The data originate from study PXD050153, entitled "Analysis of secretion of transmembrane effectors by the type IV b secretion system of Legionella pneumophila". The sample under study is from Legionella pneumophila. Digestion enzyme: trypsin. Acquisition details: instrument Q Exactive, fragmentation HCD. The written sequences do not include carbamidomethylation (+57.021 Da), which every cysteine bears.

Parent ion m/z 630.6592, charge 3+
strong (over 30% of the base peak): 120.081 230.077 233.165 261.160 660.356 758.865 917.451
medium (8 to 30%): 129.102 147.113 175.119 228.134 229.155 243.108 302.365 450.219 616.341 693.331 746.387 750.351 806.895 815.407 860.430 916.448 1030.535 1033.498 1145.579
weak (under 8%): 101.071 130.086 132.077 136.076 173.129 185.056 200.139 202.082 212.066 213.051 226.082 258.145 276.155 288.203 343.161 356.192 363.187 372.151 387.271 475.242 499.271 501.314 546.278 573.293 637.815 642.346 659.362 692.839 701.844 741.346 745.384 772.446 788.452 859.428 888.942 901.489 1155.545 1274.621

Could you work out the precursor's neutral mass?
1888.956 Da, i.e. (m/z − 1.00728) × 3.

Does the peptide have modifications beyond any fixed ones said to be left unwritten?
The answer is no.

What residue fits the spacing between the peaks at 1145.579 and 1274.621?
Gap of 129.042 observed, consistent with residue mass 129.043 for glutamate (E).

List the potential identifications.
LFINQENNEKPLSSEK (confidence 99%)

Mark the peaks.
[(147.113, "y1"), (276.155, "y2"), (363.187, "y3"), (450.219, "y4"), (660.356, "y6"), (788.452, "y7"), (1145.579, "y10"), (573.293, "y10^2+"), (1274.621, "y11"), (637.815, "y11^2+"), (701.844, "y12^2+"), (758.865, "y13^2+"), (815.407, "y14^2+"), (888.942, "y15^2+"), (261.160, "b2"), (616.341, "b5"), (745.384, "b6"), (859.428, "b7"), (129.102, "y1-H2O"), (130.086, "y1-NH3"), (258.145, "y2-H2O"), (546.278, "y5-NH3"), (642.346, "y6-H2O"), (692.839, "y12-H2O^2+"), (693.331, "y12-NH3^2+"), (750.351, "y13-NH3^2+"), (806.895, "y14-NH3^2+"), (233.165, "a2"), (200.139, "int IN-CO"), (228.134, "int IN"), (243.108, "int NQ"), (356.192, "int INQ"), (372.151, "int NQE"), (101.071, "imm(Q)"), (120.081, "imm(F)")]